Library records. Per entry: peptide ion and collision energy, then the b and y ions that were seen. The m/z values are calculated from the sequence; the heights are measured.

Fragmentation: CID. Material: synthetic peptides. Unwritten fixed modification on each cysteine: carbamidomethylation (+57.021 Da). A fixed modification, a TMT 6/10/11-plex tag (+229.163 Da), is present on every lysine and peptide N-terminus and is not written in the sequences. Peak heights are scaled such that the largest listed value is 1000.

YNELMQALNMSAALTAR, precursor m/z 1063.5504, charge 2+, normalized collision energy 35
(393.234 208) [b1+];
(460.288 42) [y4+];
(507.276 250) [b2+];
(524.284 83) [y10++];
(531.325 208) [y5+];
(602.362 125) [y6+];
(636.319 1000) [b3+];
(689.394 250) [y7+];
(749.403 917) [b4+];
(810.416 83) [y15++];
(820.435 333) [y8+];
(867.437 83) [y16++];
(880.444 708) [b5+];
(934.477 625) [y9+];
(1008.502 875) [b6+];
(1047.562 542) [y10+];
(1079.539 625) [b7+];
(1118.599 792) [y11+];
(1192.623 458) [b8+];
(1246.657 708) [y12+];
(1306.666 333) [b9+];
(1377.698 750) [y13+];
(1437.707 250) [b10+];
(1490.782 500) [y14+];
(1524.739 125) [b11+];
(1595.776 208) [b12+];
(1619.824 167) [y15+];
(1666.813 167) [b13+];
(1733.867 375) [y16+];
(1779.897 83) [b14+];
(1880.945 42) [b15+];
(1951.982 125) [b16+]

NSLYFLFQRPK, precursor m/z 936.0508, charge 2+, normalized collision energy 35
(344.213 300) [b1+];
(376.276 80) [y1+];
(431.245 390) [b2+];
(473.328 850) [y2+];
(509.324 20) [y6++];
(544.329 690) [b3+];
(629.430 220) [y3+];
(664.390 40) [y8++];
(699.890 330) [b9++];
(707.393 660) [b4+];
(720.932 90) [y9++];
(748.417 160) [b10++];
(757.488 690) [y4+];
(764.448 160) [y10++];
(854.461 610) [b5+];
(904.557 880) [y5+];
(967.545 550) [b6+];
(1017.641 480) [y6+];
(1114.613 250) [b7+];
(1164.709 930) [y7+];
(1242.672 250) [b8+];
(1327.772 1000) [y8+];
(1398.773 590) [b9+];
(1440.856 330) [y9+];
(1495.826 50) [b10+];
(1527.889 500) [y10+]

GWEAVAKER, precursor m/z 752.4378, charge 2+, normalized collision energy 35
(287.192 170) [b1+];
(304.162 40) [y2+];
(416.266 10) [y5++];
(451.785 120) [y6++];
(473.271 320) [b2+];
(516.306 20) [y7++];
(600.861 140) [b7++];
(602.314 830) [b3+];
(609.346 100) [y8++];
(661.419 150) [y3+];
(665.382 800) [b8++];
(673.351 1000) [b4+];
(732.457 760) [y4+];
(772.419 290) [b5+];
(831.525 280) [y5+];
(843.456 210) [b6+];
(902.562 730) [y6+];
(1031.605 290) [y7+];
(1200.714 110) [b7+];
(1217.684 120) [y8+];
(1329.757 490) [b8+]

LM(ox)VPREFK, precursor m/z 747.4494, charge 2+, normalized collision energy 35
(343.254 600) [b1+];
(376.276 667) [y1+];
(453.274 167) [y5++];
(486.281 67) [b6++];
(490.290 600) [b2+];
(502.808 133) [y6++];
(523.344 833) [y2+];
(576.326 67) [y7++];
(589.358 600) [b3+];
(652.387 600) [y3+];
(686.411 67) [b4+];
(842.512 267) [b5+];
(905.541 1000) [y5+];
(971.555 567) [b6+];
(1004.609 600) [y6+];
(1118.623 367) [b7+];
(1151.644 567) [y7+]

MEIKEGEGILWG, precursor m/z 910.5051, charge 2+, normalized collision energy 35
(490.253 40) [b2+];
(545.308 50) [y5+];
(573.833 20) [b6++];
(603.337 20) [b3+];
(638.355 160) [b7++];
(666.865 280) [b8++];
(723.407 640) [b9++];
(779.949 1000) [b10++];
(860.415 20) [y8+];
(872.989 300) [b11++];
(960.595 20) [b4+];
(1089.638 30) [b5+];
(1217.673 20) [y9+];
(1275.702 20) [b7+];
(1330.757 20) [y10+];
(1332.723 10) [b8+];
(1445.807 30) [b9+];
(1459.799 10) [y11+];
(1558.891 10) [b10+]

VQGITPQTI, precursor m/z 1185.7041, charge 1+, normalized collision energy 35
(457.297 150) [b2+];
(458.261 150) [y4+];
(514.319 240) [b3+];
(559.309 20) [y5+];
(627.403 420) [b4+];
(728.450 600) [b5+];
(729.414 1000) [y7+];
(857.473 30) [y8+];
(953.562 40) [b7+];
(1054.609 80) [b8+]

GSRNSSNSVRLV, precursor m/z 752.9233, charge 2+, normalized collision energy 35
(387.271 34) [y3+];
(466.741 17) [b7++];
(486.340 34) [y4+];
(488.265 103) [y9++];
(510.257 52) [b8++];
(530.325 69) [b3+];
(559.791 86) [b9++];
(566.315 17) [y10++];
(573.372 52) [y5+];
(609.831 52) [y11++];
(637.842 1000) [b10++];
(644.368 52) [b4+];
(687.415 138) [y6+];
(694.384 655) [b11++];
(731.400 138) [b5+];
(774.447 34) [y7+];
(818.432 34) [b6+];
(861.479 69) [y8+];
(932.475 34) [b7+];
(975.522 138) [y9+];
(1019.507 52) [b8+];
(1118.575 52) [b9+]

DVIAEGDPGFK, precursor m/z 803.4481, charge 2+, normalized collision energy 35
(345.197 60) [b1+];
(376.276 30) [y1+];
(444.266 70) [b2+];
(523.344 20) [y2+];
(557.350 90) [b3+];
(628.387 60) [b4+];
(677.418 1000) [y4+];
(757.429 100) [b5+];
(814.451 20) [b6+];
(849.467 50) [y6+];
(929.478 780) [b7+];
(978.509 30) [y7+];
(1049.547 50) [y8+];
(1162.631 30) [y9+];
(1230.620 10) [b10+];
(1261.699 20) [y10+]

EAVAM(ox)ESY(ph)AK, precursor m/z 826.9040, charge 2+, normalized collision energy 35
(359.213 120) [b1+];
(376.276 100) [y1+];
(430.250 150) [b2+];
(447.313 50) [y2+];
(529.318 280) [b3+];
(600.355 180) [b4+];
(690.343 40) [y3+];
(747.391 110) [b5+];
(777.375 1000) [y4+];
(876.433 100) [b6+];
(963.465 30) [b7+];
(1053.453 80) [y6+];
(1124.490 180) [y7+];
(1206.495 20) [b8+];
(1223.558 50) [y8+];
(1277.532 60) [b9+];
(1294.595 70) [y9+]

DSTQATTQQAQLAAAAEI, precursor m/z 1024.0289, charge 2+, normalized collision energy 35
(345.197 500) [b1+];
(403.219 83) [y4+];
(432.229 83) [b2+];
(474.256 417) [y5+];
(533.277 167) [b3+];
(545.293 250) [y6+];
(658.377 83) [y7+];
(661.335 417) [b4+];
(732.373 500) [b5+];
(786.436 583) [y8+];
(833.420 667) [b6+];
(857.473 333) [y9+];
(934.468 917) [b7+];
(985.531 917) [y10+];
(1062.526 750) [b8+];
(1113.590 250) [y11+];
(1190.585 500) [b9+];
(1214.638 333) [y12+];
(1261.622 750) [b10+];
(1315.685 167) [y13+];
(1386.722 167) [y14+];
(1389.681 500) [b11+];
(1502.765 750) [b12+];
(1573.802 1000) [b13+];
(1644.839 500) [b14+];
(1702.861 250) [y17+]